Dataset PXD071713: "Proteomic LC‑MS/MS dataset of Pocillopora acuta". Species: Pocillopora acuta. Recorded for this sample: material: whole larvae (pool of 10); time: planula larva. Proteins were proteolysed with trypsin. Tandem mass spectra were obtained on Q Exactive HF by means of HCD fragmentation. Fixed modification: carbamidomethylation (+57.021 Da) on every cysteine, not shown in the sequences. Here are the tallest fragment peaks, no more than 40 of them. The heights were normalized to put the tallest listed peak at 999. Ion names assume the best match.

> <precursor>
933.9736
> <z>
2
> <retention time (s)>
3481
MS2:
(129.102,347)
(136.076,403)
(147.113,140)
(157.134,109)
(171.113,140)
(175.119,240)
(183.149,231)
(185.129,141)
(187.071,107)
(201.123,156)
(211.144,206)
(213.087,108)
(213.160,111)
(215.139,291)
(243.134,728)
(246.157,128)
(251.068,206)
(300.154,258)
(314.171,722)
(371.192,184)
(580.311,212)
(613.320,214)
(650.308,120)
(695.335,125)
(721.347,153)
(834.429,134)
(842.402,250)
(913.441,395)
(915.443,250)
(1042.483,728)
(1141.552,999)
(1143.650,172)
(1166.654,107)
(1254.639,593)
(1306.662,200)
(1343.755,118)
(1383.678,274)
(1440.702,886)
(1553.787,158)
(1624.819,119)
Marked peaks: [(136.076, "imm(Y)"), (157.134, "AL-CO internal"), (171.113, "LG internal"), (175.119, "y1"), (185.129, "AL internal"), (187.071, "GE internal"), (213.160, "IV internal"), (215.139, "a2"), (243.134, "b2"), (300.154, "LGE internal"), (314.171, "b3"), (371.192, "EALG internal"), (580.311, "y4"), (613.320, "b6"), (695.335, "y5"), (842.402, "y6"), (913.441, "y7"), (1042.483, "y8"), (1141.552, "y9"), (1254.639, "y10"), (1383.678, "y11"), (1440.702, "y12"), (1553.787, "y13"), (1624.819, "y14")]
Putative peptide: LEALGEIVEAFDEIYR
Chance of being right: 99%
Formula: C85H131N19O28; Calculated mass: 1865.9411 Da; Neutral mass: 1865.933 Da; Order not shown by the fragments: L1-E2, E13-Y15